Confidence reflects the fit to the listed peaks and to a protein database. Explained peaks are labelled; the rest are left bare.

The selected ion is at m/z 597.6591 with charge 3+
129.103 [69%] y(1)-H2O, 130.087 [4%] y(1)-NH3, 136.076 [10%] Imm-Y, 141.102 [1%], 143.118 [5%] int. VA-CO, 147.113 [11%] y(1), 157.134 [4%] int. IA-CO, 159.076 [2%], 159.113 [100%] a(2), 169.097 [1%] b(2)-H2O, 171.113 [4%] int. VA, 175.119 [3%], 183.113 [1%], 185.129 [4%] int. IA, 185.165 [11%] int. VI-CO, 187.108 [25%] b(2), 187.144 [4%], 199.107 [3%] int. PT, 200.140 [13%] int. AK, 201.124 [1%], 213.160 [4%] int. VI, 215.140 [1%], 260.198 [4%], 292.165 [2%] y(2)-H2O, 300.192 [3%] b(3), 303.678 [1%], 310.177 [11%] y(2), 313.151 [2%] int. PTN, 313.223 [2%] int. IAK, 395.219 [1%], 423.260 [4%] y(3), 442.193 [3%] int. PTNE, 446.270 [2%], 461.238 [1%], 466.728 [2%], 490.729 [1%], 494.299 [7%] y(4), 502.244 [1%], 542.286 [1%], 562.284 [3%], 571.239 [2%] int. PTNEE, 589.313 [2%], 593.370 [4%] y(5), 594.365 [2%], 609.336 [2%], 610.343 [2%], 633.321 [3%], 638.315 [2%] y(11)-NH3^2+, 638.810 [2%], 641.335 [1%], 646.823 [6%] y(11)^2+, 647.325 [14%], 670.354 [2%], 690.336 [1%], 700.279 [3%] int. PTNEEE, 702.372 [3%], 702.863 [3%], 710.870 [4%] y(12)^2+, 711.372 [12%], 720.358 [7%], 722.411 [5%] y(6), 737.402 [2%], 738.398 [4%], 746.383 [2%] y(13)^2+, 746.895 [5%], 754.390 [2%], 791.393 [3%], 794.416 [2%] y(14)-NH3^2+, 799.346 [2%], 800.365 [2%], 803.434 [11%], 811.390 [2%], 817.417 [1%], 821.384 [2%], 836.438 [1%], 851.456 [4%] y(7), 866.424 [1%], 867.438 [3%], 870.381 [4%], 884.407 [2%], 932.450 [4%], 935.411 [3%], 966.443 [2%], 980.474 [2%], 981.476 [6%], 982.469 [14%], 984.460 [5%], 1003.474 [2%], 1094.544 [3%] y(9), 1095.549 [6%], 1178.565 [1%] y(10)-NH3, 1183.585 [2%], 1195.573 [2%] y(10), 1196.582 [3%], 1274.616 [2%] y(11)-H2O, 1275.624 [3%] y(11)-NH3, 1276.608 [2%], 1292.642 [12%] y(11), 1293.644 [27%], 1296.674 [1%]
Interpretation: SVIAKPTNEEEVALYK (0.99)
Calculated monoisotopic mass: 1789.9462 Da
Observed mass: 1789.955 Da
Stretches of unproven order: S1-V2, N8-E9

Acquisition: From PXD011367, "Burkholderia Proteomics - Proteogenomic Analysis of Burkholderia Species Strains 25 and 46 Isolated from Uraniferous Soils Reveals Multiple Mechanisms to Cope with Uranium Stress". Sample species: Burkholderia sp. H5.7(2011). Two Burkholderia strains isolated from uranium-contaminated soil were grown in microcosms with or without uranyl nitrate to study how they cope with uranium stress. Cell proteomes from treated and untreated cultures at day 1, the time of maximum uranium depletion, were compared by label-free shotgun proteomics alongside genome sequencing. Experimental condition: strain: SRS-46; genome: SAMN08567954; material: cells; treatment: uranyl nitrate; dose: 1000 µM uranium; time: 1 day; medium: 4 M medium with 0.04% yeast extract. Protein cleavage by trypsin. Recorded on Q Exactive.